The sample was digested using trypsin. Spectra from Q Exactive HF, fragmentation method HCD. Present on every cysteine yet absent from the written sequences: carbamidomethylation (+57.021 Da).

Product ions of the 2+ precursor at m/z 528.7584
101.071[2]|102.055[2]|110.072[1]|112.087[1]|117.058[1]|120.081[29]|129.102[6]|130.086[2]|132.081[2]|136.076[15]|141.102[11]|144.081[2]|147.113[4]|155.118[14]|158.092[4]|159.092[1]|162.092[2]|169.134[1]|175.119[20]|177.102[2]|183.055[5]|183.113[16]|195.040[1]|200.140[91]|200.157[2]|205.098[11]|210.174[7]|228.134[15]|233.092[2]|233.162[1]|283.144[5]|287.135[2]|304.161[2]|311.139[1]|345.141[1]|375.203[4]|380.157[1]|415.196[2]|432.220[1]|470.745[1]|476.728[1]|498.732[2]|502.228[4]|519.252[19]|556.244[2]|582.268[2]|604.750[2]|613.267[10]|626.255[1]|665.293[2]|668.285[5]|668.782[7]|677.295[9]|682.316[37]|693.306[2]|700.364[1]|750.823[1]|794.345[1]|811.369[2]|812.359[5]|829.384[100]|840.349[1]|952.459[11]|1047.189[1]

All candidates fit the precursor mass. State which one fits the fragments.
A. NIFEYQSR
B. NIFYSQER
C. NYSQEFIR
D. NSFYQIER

Final answer: B, NIFYSQER. Matches among the b and y ions: 6 for A, 9 for B, 1 for C and 2 for D.

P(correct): 99%
Interpreted peaks:
m/z 829.384: y(6)
m/z 200.140: a(2)
m/z 682.316: y(5)
m/z 120.081: immonium F
m/z 175.119: y(1)
m/z 519.252: y(4)
m/z 136.076: immonium Y
m/z 228.134: b(2)
m/z 812.359: y(6)-NH3
m/z 283.144: int(FY-CO)
m/z 375.203: b(3)
m/z 502.228: y(4)-NH3
m/z 158.092: y(1)-NH3
m/z 101.071: immonium Q
m/z 811.369: y(6)-H2O
m/z 287.135: y(2)-NH3
m/z 415.196: y(6)^2+
m/z 102.055: immonium E
m/z 665.293: y(5)-NH3
m/z 304.161: y(2)
m/z 345.141: int(SQE)
m/z 112.087: immonium R-NH3
m/z 432.220: y(3)
m/z 311.139: int(FY)